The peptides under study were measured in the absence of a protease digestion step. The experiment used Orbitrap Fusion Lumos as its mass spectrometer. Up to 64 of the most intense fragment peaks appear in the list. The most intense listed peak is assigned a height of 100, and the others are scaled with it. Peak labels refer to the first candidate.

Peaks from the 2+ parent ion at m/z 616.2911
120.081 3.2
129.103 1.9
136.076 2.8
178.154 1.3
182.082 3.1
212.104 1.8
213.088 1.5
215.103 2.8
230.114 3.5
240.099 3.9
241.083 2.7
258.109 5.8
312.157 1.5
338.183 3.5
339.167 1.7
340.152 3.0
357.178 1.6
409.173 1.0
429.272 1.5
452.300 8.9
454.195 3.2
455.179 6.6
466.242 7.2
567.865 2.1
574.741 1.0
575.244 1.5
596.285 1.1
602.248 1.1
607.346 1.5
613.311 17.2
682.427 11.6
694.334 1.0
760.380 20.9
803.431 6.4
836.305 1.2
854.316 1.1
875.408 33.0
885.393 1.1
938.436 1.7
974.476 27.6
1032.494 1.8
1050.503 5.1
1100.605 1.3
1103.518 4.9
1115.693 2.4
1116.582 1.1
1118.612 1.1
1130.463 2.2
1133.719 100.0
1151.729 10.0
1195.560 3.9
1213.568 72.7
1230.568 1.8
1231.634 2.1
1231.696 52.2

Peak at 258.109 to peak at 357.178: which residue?
It works out to 99.069, which fits valine (V) (residue mass 99.068).

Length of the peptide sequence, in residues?
It has 9 residues.

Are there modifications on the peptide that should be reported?
None to report.

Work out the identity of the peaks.
y1 +Y 182.082
y2 +R 338.183
y3 +Q 466.242
y4 +F 613.311
y5 +F 760.380
y6 +D 875.408
y7 +V 974.476
y8 +E 1103.518
b2 +QE 258.109
b3 +V 357.178
b8 1050.503
y4-NH3 596.285
b2-H2O 240.099
b2-NH3 241.083
b3-H2O 339.167
b3-NH3 340.152
b4-H2O 454.195
b4-NH3 455.179
b5-NH3 602.248
b8-H2O 1032.494
a2 230.114
imm F 120.081
imm Y 136.076

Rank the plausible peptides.
QEVDFFQRY - near certain

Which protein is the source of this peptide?
Integrator complex subunit 4 (INTS4, Q96HW7), residues 756 to 764.

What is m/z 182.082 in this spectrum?
The peak at m/z 182.082 belongs to y1, i.e. the last residue (Y), charge 1+.

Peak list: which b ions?
b2, b3 and b8.

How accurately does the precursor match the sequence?
Error +0.6 ppm vs. calculated m/z 616.2907.